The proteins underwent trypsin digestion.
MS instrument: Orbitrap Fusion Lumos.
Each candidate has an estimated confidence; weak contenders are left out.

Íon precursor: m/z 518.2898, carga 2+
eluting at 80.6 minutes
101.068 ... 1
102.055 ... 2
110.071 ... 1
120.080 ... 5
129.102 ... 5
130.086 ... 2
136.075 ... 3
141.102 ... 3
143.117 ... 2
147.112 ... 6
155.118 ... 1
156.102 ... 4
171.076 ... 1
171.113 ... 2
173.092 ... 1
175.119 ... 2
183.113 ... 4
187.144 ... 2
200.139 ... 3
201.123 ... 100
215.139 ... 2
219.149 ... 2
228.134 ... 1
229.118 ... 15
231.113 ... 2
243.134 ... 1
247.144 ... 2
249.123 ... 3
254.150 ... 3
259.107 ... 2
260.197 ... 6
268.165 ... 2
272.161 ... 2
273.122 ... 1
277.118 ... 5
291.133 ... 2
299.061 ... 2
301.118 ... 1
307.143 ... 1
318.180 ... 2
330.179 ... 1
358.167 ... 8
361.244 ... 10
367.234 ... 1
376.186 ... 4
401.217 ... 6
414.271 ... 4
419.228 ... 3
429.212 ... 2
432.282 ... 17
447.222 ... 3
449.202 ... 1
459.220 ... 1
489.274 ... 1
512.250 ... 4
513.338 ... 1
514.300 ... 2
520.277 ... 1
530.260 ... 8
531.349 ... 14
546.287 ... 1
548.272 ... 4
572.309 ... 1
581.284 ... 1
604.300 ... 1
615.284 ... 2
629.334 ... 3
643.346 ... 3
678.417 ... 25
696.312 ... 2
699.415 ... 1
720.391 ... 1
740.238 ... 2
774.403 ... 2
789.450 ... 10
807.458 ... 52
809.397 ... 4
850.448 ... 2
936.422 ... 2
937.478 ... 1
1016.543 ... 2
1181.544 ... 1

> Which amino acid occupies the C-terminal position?
K = lysine.

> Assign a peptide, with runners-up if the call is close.
DIEFVATIK
How sure: near certain

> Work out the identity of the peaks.
102.055: Imm-E, 120.080: Imm-F, 129.102: y1-H2O, 130.086: y1-NH3, 143.117: internal VA-CO, 147.112: y1, 171.113: internal VA, 173.092: internal AT, 187.144: internal TI-CO, 201.123: a2, 215.139: internal TI, 219.149: internal FV-CO, 229.118: b2, 243.134: internal IE, 247.144: internal FV, 249.123: internal EF-CO, 254.150: internal VAT-H2O, 259.107: internal EF-H2O, 260.197: y2, 272.161: internal VAT, 277.118: internal EF, 318.180: internal FVA, 361.244: y3, 376.186: internal EFV, 414.271: y4-H2O, 419.228: internal FVAT, 432.282: y4, 447.222: internal EFVA, 513.338: y5-H2O, 531.349: y5, 604.300: b5, 678.417: y6, 789.450: y7-H2O, 807.458: y7

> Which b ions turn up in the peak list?
b2 and b5.

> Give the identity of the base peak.
m/z 201.123 is labelled a2, which refers to the first 2 residues (DI), charge 1+, minus CO.

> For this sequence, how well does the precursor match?
We calculate m/z 518.2897, so the error is +0.2 ppm.